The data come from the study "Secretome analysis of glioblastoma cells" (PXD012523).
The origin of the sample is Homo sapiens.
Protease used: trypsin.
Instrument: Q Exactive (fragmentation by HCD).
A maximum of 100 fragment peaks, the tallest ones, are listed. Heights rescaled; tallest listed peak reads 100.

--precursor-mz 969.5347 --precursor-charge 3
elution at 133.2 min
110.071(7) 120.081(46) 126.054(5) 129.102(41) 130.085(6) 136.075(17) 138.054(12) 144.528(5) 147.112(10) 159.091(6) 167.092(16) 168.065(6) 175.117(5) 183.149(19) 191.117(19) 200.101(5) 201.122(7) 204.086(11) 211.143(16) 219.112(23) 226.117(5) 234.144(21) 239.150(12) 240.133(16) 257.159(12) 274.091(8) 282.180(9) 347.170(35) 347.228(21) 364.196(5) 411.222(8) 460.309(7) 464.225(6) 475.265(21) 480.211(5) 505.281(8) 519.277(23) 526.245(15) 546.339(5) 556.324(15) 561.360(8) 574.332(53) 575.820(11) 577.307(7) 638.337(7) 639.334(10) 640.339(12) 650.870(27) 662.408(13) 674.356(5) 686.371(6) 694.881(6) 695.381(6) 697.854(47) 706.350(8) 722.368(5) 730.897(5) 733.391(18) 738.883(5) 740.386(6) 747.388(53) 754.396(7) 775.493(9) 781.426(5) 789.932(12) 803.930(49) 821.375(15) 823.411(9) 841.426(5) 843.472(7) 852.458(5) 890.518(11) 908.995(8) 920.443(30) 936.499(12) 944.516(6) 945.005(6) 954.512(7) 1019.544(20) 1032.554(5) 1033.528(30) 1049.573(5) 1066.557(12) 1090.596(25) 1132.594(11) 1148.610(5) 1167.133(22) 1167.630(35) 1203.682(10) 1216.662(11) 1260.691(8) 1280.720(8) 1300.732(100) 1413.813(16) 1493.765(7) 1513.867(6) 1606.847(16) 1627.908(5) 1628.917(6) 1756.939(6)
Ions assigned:
147.112,y1 +K
234.144,y2 +S
347.228,y3 +L
460.309,y4 +I
561.360,y5 +T
662.408,y6 +T
775.493,y7 +I
890.518,y8 +D
1090.596,y10 +AE
1203.682,y11 +L
1300.732,y12 +P
650.870,y12(2+)
1413.813,y13 +L
1627.908,y15 +DV
1756.939,y16 +E
1032.554,y18(2+) +H(cam)L
1167.133,y21(2+) +PTA
1216.662,y22(2+) +V
1280.720,y23(2+) +K
219.112,b2 +FA
347.170,b3 +Q
475.265,b4 +K
574.332,b5 +V
843.472,b8 +PTA
519.277,b9(2+) +H(cam)
575.820,b10(2+) +L
640.339,b11(2+) +E
697.854,b12(2+) +D
1493.765,b13 +V
747.388,b13(2+)
1606.847,b14 +L
803.930,b14(2+)
852.458,b15(2+) +P
908.995,b16(2+) +L
944.516,b17(2+) +A
1066.557,b19(2+) +ED
129.102,y1-18
130.085,y1-17
556.324,b5-18
738.883,b13-17(2+)
191.117,a2
546.339,a5
183.149,internal LP-28
200.101,internal AQ
201.122,internal LS
211.143,internal LP
257.159,internal QK
282.180,internal PLA
411.222,internal PLAE
464.225,internal PTAH(cam)
526.245,internal PLAED
577.307,internal PTAH(cam)L
639.334,internal PLAEDI
706.350,internal PTAH(cam)LE
110.071,Imm-H
120.081,Imm-F
1167.630,y21(2+) 13C
1628.917,y15 13C
Best match: FAQKVPTAH(cam)LEDVLPLAEDITTILSK, probability 0.90
Modifications: carbamidomethylation on H9
Theoretical neutral mass: 2905.5801 Da
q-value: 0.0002
Residues the ladder does not order: F1-A2, P6-A8